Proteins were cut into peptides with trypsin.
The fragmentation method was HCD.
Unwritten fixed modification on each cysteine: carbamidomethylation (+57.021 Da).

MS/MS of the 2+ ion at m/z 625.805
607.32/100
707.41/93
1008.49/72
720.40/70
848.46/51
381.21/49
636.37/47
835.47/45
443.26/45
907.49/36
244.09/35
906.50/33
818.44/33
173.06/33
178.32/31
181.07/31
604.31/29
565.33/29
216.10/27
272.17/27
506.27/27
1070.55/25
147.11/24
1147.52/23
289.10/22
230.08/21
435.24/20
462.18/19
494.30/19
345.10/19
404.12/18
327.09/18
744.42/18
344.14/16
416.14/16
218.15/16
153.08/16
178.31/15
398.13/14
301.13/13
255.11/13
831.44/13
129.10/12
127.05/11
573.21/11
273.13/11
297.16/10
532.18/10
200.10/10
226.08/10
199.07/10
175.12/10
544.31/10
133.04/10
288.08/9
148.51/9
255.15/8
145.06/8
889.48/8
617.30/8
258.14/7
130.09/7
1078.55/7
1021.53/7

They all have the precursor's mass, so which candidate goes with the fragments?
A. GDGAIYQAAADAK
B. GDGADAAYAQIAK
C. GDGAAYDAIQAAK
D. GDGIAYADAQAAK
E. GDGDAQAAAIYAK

The peptide is GDGDAQAAAIYAK (E). Match counts for b and y ions: 6 for A, 8 for B, 6 for C, 6 for D and 15 for E.

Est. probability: 99%
Peaks accounted for:
mz,ion
147.11,y1
218.15,y2
381.21,y3
494.30,y4
565.33,y5
636.37,y6
707.41,y7
835.47,y8
906.50,y9
1021.53,y10
1078.55,y11
173.06,b2
230.08,b3
345.10,b4
416.14,b5
129.10,y1-H2O
130.09,y1-NH3
818.44,y8-NH3
889.48,y9-NH3
327.09,b4-H2O
398.13,b5-H2O
145.06,a2
244.09,internal GDA
288.08,internal DGD